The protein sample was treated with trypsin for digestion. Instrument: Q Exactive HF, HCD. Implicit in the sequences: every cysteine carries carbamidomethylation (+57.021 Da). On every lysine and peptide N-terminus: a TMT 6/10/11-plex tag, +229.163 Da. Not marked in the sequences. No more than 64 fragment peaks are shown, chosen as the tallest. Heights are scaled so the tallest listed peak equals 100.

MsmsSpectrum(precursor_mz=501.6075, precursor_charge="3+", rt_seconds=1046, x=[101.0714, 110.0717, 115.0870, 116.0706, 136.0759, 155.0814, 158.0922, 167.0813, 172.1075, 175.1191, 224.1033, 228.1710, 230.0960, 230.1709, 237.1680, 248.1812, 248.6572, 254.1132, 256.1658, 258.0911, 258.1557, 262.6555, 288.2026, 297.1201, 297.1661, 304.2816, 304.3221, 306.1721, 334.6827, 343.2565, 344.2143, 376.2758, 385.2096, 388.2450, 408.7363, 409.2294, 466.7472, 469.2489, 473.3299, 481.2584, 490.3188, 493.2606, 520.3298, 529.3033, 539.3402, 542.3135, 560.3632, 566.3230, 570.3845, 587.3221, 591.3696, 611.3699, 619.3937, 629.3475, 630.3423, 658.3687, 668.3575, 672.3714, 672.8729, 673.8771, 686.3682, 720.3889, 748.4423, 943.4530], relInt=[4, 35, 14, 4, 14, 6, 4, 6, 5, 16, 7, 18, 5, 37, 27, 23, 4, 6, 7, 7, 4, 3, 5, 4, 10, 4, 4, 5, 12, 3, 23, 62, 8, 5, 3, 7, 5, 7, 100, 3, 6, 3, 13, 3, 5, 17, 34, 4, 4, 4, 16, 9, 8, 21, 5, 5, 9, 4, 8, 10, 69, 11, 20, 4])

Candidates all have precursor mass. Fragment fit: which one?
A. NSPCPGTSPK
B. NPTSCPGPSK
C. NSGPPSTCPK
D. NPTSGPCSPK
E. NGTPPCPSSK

Answer: D (NPTSGPCSPK). Ion matches (b and y): 6 for A, 7 for B, 4 for C, 12 for D and 2 for E.

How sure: near certain
Peak annotations: 155.0814 internal GP | 230.0960 internal PC-CO | 230.1709 cleaved tag | 237.1680 y2²⁺ | 258.0911 internal PC | 344.2143 b1 | 376.2758 y1 | 409.2294 y5²⁺ | 473.3299 y2 | 481.2584 y7²⁺ | 542.3135 b3 | 560.3632 y3 | 629.3475 b4 | 668.3575 b5-H2O | 686.3682 b5 | 720.3889 y4 | 943.4530 b7